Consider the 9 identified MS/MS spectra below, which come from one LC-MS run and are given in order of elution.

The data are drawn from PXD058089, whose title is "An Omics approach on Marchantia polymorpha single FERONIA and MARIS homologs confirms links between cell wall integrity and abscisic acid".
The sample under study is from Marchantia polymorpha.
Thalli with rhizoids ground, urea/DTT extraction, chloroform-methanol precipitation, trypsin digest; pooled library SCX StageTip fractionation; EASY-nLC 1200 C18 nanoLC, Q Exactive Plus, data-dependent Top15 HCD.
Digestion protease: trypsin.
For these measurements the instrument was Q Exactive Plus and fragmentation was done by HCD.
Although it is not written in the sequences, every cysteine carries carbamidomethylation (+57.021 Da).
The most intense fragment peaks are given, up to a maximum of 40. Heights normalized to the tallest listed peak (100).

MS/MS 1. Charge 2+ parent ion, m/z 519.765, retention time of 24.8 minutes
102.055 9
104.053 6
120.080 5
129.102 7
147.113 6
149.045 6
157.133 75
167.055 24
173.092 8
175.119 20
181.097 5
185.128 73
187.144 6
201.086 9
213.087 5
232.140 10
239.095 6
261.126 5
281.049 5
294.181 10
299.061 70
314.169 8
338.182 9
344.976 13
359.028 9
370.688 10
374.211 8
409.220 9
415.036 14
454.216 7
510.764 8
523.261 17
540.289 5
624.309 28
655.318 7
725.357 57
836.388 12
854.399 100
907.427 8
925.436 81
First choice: IAETTNAYR [0.99]
Elemental formula: C44H71N13O16
Intensity explained: 68%
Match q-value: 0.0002
Organism: Marchantia polymorpha
Residues the ladder does not order: none
Peaks accounted for:
mz,ion
102.055,imm. E
157.133,a2
173.092,internal AE-CO
175.119,y1
185.128,b2
201.086,internal AE
314.169,b3
338.182,y2
409.220,y3
454.216,y8-H2O^2
523.261,y4
624.309,y5
725.357,y6
836.388,y7-H2O
854.399,y7
907.427,y8-H2O
925.436,y8

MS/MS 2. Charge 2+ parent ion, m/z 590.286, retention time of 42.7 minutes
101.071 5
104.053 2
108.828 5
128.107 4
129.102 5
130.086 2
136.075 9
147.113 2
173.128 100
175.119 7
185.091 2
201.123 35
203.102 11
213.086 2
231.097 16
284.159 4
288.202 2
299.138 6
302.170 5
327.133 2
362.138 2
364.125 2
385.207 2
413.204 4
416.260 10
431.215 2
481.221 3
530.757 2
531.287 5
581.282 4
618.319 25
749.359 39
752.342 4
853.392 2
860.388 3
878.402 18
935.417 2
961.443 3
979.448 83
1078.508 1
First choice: TVTEMSDQLR [0.99]
Elemental formula: C47H82N14O19S
Intensity explained: 89%
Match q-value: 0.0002
Organism: Marchantia polymorpha
Residues the ladder does not order: none
Peaks accounted for:
mz,ion
101.071,imm. Q
104.053,imm. M
173.128,a2
175.119,y1
201.123,b2
203.102,internal TE-CO
213.086,internal TE-H2O
231.097,internal TE
284.159,b3-H2O
288.202,y2
302.170,b3
362.138,internal TEM
413.204,b4-H2O
416.260,y3
431.215,b4
481.221,y8-H2O^2
530.757,y9-H2O^2
531.287,y4
581.282,p-H2O^2
618.319,y5
749.359,y6
860.388,y7-H2O
878.402,y7
961.443,y8-H2O
979.448,y8
1078.508,y9

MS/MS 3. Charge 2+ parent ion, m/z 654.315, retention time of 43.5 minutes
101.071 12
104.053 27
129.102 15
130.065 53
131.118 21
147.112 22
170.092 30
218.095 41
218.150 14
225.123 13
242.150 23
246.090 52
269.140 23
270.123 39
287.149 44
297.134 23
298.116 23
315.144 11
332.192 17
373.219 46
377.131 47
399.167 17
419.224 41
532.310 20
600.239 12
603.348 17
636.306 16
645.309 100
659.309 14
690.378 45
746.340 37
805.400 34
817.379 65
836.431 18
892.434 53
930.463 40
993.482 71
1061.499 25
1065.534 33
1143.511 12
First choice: QWTSDSALSNAK [0.99]
Elemental formula: C55H86N16O21
Intensity explained: 48%
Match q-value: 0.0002
Residues the ladder does not order: Q1-W2
Peaks accounted for:
mz,ion
101.071,a1
129.102,y1-H2O
147.112,y1
218.150,y2
287.149,a2
297.134,b2-H2O
298.116,b2-NH3
315.144,b2
332.192,y3
399.167,b3-NH3
419.224,y4
532.310,y5
600.239,b5-H2O
603.348,y6
645.309,p-H2O^2
690.378,y7
805.400,y8
892.434,y9
993.482,y10
1143.511,b11-H2O

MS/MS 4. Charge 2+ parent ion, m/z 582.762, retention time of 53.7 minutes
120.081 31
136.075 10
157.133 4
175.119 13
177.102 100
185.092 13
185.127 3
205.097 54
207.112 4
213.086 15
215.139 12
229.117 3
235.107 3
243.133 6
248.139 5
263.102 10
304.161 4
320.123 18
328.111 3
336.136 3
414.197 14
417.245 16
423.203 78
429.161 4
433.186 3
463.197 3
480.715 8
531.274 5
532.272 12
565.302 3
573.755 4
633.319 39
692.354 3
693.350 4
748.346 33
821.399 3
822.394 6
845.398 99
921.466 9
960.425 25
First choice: GFDPDTDLER [0.99]
Elemental formula: C49H73N13O20
Intensity explained: 90%
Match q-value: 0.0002
Organism: Marchantia polymorpha
Residues the ladder does not order: G1-F2
Peaks accounted for:
mz,ion
120.081,imm. F
175.119,y1
177.102,a2
185.092,internal DP-CO
205.097,b2
213.086,internal DP
215.139,internal LE-CO
229.117,internal DL
235.107,internal FD-CO
243.133,internal LE
263.102,internal FD
304.161,y2
320.123,b3
328.111,internal DPD
414.197,y7-H2O^2
417.245,y3
423.203,y7^2
429.161,internal DPDT
480.715,y8^2
532.272,y4
573.755,p-H2O^2
633.319,y5
748.346,y6
845.398,y7
960.425,y8

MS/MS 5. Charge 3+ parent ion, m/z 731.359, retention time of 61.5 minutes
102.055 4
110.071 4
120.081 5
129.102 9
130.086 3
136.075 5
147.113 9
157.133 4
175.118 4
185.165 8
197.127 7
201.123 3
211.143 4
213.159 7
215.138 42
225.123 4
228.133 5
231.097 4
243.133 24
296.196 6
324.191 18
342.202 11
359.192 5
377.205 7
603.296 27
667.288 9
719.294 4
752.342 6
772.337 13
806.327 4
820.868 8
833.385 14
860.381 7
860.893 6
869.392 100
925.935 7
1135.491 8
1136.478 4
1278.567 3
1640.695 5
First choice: EIVLPPHEEESVTEPETEK [0.99]
Elemental formula: C95H150N22O37
Intensity explained: 81%
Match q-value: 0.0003
Organism: Marchantia polymorpha
Residues the ladder does not order: E1-I2, H7-V12, T13-E14, P15-E16, T17-E18
Peaks accounted for:
mz,ion
102.055,a1
110.071,imm. H
129.102,y1-H2O
130.086,y1-NH3
147.113,y1
185.165,internal IV-CO
201.123,internal VT
211.143,internal LP
213.159,internal IV
215.138,a2
225.123,b2-H2O
231.097,internal TE
243.133,b2
324.191,b3-H2O
342.202,b3
359.192,y3-H2O
377.205,y3
603.296,y5
719.294,internal PPHEEE
772.337,y13^2
820.868,y14^2
833.385,y7
860.381,y15-H2O^2
869.392,y15^2
925.935,y16^2

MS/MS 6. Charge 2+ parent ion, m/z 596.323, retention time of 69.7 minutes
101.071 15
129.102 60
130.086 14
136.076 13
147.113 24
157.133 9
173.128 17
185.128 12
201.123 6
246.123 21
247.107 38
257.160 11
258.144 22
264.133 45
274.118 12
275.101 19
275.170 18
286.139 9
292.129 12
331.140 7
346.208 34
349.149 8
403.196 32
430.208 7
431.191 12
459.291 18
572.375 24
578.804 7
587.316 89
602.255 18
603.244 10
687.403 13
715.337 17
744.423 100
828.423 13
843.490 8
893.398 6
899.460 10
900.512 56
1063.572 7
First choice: QYGVGDILAQK [0.99]
Elemental formula: C53H86N14O17
Intensity explained: 85%
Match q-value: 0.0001
Organism: Marchantia polymorpha
Residues the ladder does not order: none
Peaks accounted for:
mz,ion
101.071,a1
129.102,y1-H2O
130.086,y1-NH3
136.076,imm. Y
147.113,y1
157.133,internal LA-CO
185.128,internal LA
257.160,y2-H2O
258.144,y2-NH3
264.133,a2
274.118,b2-H2O
275.101,b2-NH3
275.170,y2
286.139,internal GDI
292.129,b2
331.140,b3-H2O
346.208,y3
349.149,b3
430.208,b4-H2O
431.191,b4-NH3
459.291,y4
572.375,y5
587.316,p-H2O^2
602.255,b6-H2O
603.244,b6-NH3
687.403,y6
715.337,b7-H2O
744.423,y7
828.423,b8-H2O
843.490,y8
899.460,b9-H2O
900.512,y9
1063.572,y10

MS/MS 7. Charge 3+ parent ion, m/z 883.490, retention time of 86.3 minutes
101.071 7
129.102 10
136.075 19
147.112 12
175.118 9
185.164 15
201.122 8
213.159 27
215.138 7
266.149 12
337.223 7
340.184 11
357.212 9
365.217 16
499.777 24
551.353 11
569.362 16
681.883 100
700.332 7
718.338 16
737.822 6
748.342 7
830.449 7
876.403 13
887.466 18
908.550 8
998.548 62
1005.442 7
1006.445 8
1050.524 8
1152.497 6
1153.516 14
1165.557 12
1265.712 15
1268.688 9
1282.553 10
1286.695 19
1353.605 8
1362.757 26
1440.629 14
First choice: EKVIVPLEYSQPPAVPEDLNVAIK [0.90]
Elemental formula: C122H198N28O37
Intensity explained: 71%
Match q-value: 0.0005
Residues the ladder does not order: E1-V3, I4-V5, P6-E8, Y9-Q11, P13-V15, P16-I23
Peaks accounted for:
mz,ion
101.071,imm. Q
129.102,y1-H2O
136.075,imm. Y
147.112,y1
185.164,internal VI-CO
213.159,internal VI
266.149,internal PPA
340.184,b3-NH3
357.212,b3
365.217,internal PPAV
499.777,y9^2
551.353,b5-H2O
569.362,b5
681.883,y13^2
718.338,internal PLEYSQ
908.550,b8
998.548,y9
1265.712,y12
1268.688,b11-H2O
1286.695,b11
1362.757,y13

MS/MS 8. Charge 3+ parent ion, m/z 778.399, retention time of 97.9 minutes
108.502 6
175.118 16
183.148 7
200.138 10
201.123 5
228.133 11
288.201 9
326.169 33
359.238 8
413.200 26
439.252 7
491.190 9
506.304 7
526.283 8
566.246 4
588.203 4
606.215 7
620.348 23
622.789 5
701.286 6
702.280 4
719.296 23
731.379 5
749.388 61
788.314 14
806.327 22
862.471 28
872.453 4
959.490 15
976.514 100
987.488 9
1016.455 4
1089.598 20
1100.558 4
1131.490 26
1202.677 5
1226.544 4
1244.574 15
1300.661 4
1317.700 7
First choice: ASM[Oxidation]GQDISPIDLINIENFALR [0.99]
Elemental formula: C101H165N27O34S
Intensity explained: 90%
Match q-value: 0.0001
Organism: Marchantia polymorpha
Residues the ladder does not order: A1-Q5, P9-I10
Peaks accounted for:
mz,ion
175.118,y1
200.138,internal IN-CO
201.123,internal IS
228.133,internal IN
288.201,y2
326.169,internal PID
359.238,y3
413.200,internal DISP
439.252,internal PIDL
491.190,b5
506.304,y4
588.203,b6-H2O
606.215,b6
620.348,y5
701.286,b7-H2O
719.296,b7
731.379,y6-H2O
749.388,y6
788.314,b8-H2O
806.327,b8
862.471,y7
959.490,y8-NH3
976.514,y8
1016.455,b10
1089.598,y9
1131.490,b11
1202.677,y10
1244.574,b12
1317.700,y11

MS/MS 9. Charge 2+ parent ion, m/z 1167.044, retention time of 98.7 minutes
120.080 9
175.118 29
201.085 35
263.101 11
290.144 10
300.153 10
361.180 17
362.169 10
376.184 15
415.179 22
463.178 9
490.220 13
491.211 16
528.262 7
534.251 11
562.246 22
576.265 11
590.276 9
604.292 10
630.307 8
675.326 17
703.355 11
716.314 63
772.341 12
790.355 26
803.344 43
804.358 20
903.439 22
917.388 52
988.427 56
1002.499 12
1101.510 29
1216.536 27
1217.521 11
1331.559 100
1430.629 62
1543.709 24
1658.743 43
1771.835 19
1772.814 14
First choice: AEVDFLDLVDDLANSPEEADR [0.99]
Elemental formula: C99H153N25O40
Intensity explained: 88%
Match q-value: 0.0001
Organism: Marchantia polymorpha
Residues the ladder does not order: A1-E2, P16-E17
Peaks accounted for:
mz,ion
120.080,imm. F
175.118,y1
201.085,b2
263.101,internal DF
290.144,y2
300.153,b3
361.180,y3
362.169,internal VDF
376.184,internal DFL
415.179,b4
490.220,y4
491.211,internal EVDF
534.251,a5
562.246,b5
675.326,b6
716.314,y6
772.341,b7-H2O
790.355,b7
803.344,y7
903.439,b8
917.388,y8
988.427,y9
1002.499,b9
1101.510,y10
1216.536,y11
1331.559,y12
1430.629,y13
1543.709,y14
1658.743,y15
1771.835,y16